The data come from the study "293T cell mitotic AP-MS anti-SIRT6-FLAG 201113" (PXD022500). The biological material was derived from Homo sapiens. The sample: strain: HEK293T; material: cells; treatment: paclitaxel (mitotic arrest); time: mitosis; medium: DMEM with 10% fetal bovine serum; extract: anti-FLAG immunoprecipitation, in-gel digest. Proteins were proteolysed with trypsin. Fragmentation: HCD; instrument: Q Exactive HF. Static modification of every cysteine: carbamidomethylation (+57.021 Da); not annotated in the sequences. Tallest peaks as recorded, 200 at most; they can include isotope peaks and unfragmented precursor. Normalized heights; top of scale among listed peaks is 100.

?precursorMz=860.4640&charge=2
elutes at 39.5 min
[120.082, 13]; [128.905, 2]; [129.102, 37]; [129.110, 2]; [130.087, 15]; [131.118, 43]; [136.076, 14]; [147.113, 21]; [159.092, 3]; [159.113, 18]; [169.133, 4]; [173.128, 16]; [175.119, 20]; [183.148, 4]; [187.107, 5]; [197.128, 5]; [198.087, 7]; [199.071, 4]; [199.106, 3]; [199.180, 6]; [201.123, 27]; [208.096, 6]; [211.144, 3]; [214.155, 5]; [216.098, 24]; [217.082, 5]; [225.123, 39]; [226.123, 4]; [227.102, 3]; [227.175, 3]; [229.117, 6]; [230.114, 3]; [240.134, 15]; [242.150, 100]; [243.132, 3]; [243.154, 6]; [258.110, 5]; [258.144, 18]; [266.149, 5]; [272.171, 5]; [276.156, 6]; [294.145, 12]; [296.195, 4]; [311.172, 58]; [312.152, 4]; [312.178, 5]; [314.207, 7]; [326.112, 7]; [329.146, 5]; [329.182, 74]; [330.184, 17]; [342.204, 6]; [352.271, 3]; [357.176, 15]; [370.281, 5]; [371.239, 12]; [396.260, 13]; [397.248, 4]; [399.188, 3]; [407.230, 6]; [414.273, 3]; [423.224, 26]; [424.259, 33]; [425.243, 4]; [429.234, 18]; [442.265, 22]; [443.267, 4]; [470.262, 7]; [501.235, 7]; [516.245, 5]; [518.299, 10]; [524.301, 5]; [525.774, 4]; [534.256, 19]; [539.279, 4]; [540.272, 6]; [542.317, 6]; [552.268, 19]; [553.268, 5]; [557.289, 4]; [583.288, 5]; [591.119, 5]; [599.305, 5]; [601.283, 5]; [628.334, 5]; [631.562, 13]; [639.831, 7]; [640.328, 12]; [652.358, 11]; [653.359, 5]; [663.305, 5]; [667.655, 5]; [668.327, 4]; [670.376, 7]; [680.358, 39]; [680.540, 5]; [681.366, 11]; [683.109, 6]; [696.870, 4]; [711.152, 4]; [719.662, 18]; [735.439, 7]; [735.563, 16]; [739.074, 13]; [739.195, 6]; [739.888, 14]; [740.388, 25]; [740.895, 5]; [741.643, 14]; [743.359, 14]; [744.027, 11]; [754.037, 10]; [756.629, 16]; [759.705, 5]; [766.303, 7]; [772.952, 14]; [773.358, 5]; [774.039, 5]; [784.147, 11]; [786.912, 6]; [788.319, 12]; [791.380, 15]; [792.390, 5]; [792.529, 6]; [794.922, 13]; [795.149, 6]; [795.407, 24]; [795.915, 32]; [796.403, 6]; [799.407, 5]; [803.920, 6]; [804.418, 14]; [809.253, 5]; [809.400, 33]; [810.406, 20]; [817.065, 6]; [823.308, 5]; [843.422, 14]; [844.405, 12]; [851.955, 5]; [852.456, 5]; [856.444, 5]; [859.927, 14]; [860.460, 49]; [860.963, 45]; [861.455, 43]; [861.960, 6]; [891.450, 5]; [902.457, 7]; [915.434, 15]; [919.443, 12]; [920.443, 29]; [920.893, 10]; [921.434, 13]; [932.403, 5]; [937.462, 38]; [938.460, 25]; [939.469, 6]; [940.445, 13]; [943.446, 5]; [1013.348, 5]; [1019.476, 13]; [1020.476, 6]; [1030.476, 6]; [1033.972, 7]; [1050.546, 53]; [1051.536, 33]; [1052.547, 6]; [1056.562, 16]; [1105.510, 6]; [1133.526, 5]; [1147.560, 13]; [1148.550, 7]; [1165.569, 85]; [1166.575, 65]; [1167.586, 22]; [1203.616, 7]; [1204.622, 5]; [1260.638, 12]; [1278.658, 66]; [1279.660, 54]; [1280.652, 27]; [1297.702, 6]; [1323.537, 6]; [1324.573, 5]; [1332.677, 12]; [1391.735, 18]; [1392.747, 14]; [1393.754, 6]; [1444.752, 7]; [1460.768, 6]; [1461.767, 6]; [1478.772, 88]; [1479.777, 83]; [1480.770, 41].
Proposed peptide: IQSLLDIQEKEFEK
Posterior probability: 99%
Mods: none
Elemental formula: C77H126N18O26
Mass error: +2.5 ppm
Bond coverage: 13 of 13
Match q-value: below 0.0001
Source protein: Ubiquitin carboxyl-terminal hydrolase 7 (USP7, Q93009)
Protein's organism: Homo sapiens
Measured neutral mass: 1718.913 Da
Identified fragments:
- b(2), 242.15
- y(12), 1478.77
- y(9), 1165.57
- y(12) isotope, 1479.78
- b(3), 329.18
- y(10), 1278.66
- y(9) isotope, 1166.58
- b(3)-H2O, 311.17
- y(10) isotope, 1279.66
- y(8), 1050.55
- parent++, 860.46
- parent++ isotope, 860.96
- y(12) 2nd isotope, 1480.77
- y(5), 680.36
- b(2)-NH3, 225.12
- y(7), 937.46
- y(1)-H2O, 129.10
- y(6), 809.40
- b(4)-H2O, 424.26
- y(13)-NH3++ isotope, 795.92
- y(7)-NH3, 920.44
- internal SL, 201.12
- y(3), 423.22
- y(7) isotope, 938.46
- y(12)++ isotope, 740.39
- internal QS, 216.10
- y(13)-NH3++, 795.41
- y(9) 2nd isotope, 1167.59
- b(4), 442.27
- y(1), 147.11
- y(6) isotope, 810.41
- y(4), 552.27
- y(4)-H2O, 534.26
- internal SLLD, 429.23
- y(2)-H2O, 258.14
- y(11), 1391.74
- b(3) isotope, 330.18
- internal SL-CO, 173.13
- y(1)-NH3, 130.09
- internal DIQ, 357.18
- y(11) isotope, 1392.75
- y(12)++, 739.89
- imm. F, 120.08
- y(9)-H2O, 1147.56
- y(10)-H2O, 1260.64
- y(7)-H2O, 919.44
- y(5) isotope, 681.37
- b(6), 670.38
- internal SLL, 314.21
- internal QS-H2O, 198.09
- internal LDIQ, 470.26
- y(10)++, 639.83
- y(7) 2nd isotope, 939.47
- internal LLD, 342.20
- internal LL-CO, 199.18
- b(2) isotope, 243.15
- y(2), 276.16
- internal LD, 229.12
- y(12)-H2O isotope, 1461.77
- y(12)-H2O, 1460.77
- y(11) 2nd isotope, 1393.75
- y(13)++, 803.92
- b(11), 1297.70
- internal QE, 258.11
- y(12)++ 2nd isotope, 740.90
- a(2), 214.16
- parent-NH3++, 851.96
- parent-NH3++ isotope, 852.46
- y(4) isotope, 553.27
- b(3)-H2O isotope, 312.18
- y(9)++, 583.29
- b(3)-NH3, 312.15
- b(4)-NH3, 425.24
- b(4) isotope, 443.27
- internal SLL-H2O, 296.20
- y(8)++, 525.77
- a(4), 414.27
- internal LL, 227.18
- internal QE-CO, 230.11